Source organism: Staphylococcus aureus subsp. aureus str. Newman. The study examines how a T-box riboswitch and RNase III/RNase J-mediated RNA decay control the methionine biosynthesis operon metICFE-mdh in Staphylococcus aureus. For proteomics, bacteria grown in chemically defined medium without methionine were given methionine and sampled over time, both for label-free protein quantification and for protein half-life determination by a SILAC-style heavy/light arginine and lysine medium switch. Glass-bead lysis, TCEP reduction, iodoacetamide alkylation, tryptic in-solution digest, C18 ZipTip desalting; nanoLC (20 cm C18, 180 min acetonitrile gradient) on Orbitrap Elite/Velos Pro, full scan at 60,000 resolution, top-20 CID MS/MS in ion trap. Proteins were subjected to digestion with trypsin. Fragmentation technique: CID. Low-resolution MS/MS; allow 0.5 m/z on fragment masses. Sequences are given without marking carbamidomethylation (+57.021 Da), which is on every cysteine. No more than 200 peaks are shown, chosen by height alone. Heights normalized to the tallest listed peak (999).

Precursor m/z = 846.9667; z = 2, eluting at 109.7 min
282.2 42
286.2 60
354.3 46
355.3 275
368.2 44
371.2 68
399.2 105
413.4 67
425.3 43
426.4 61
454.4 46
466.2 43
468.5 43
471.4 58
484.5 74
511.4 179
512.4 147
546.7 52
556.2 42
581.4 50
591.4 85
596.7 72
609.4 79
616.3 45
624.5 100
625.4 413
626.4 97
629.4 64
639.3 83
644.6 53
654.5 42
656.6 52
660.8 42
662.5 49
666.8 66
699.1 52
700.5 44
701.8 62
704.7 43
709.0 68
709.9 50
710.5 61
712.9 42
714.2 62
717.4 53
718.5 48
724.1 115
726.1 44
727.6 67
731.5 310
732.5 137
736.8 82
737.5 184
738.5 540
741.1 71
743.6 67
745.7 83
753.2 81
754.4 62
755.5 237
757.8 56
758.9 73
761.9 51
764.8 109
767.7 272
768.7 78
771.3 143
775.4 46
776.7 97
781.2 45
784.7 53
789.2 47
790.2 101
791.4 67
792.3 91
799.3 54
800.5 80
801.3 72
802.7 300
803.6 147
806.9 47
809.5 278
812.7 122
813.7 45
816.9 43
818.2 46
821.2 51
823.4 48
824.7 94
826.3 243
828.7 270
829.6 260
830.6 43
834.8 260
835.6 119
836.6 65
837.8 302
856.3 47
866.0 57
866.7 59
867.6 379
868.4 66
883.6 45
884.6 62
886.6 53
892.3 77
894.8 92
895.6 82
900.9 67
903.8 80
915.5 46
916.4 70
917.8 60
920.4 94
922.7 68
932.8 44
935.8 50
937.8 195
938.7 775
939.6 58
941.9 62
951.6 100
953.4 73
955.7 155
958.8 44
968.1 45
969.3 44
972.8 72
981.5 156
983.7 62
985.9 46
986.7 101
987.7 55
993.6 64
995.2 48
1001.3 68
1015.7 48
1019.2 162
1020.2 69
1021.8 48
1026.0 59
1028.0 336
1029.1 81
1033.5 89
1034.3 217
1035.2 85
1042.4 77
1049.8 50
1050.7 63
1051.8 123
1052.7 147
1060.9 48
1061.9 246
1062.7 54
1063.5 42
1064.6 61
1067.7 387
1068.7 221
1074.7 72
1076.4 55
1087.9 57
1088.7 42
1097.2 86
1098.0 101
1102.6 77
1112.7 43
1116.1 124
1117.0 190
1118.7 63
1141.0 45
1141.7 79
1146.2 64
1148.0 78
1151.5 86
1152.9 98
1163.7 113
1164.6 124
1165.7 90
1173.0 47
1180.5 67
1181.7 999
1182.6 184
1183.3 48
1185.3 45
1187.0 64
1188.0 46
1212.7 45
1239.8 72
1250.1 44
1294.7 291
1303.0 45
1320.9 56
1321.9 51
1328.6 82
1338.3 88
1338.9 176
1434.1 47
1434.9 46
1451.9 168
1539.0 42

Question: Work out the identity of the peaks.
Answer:
- y3 +ISK(+8), 355.3
- y4 +V, 454.4
- y5 +G, 511.4
- y6 +N, 625.4
- y7 +L, 738.5
- y8 +E, 867.6
- y9 +A, 938.7
- y10 +E, 1067.7
- y11 +N, 1181.7
- y11^2, 591.4
- y12 +L, 1294.7
- b3 +VAD, 286.2
- b4 +L, 399.2
- b5 +L, 512.4
- b6 +N, 626.4
- b7 +E, 755.5
- b9 +AE, 955.7
- b13, 1338.9
- b14 +I, 1451.9
- b6-NH3, 609.4
- b7-H2O, 737.5
- b8-NH3, 809.5
- a5, 484.5
- b11-H2O or y11-NH3, 1164.6
- precursor-H2O^2, 837.8
- y8 isotope, 868.4
- y9 isotope, 939.6

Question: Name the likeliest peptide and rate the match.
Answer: VADLLNEAELNGVISK(+8), 99%

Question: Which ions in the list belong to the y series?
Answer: y3, y4, y5, y6, y7, y8, y9, y10, y11 and y12.

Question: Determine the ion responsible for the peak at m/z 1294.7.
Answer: Peak at m/z 1294.7, assigned y12: the last 12 residues (LNEAELNGVISK), charge 1+.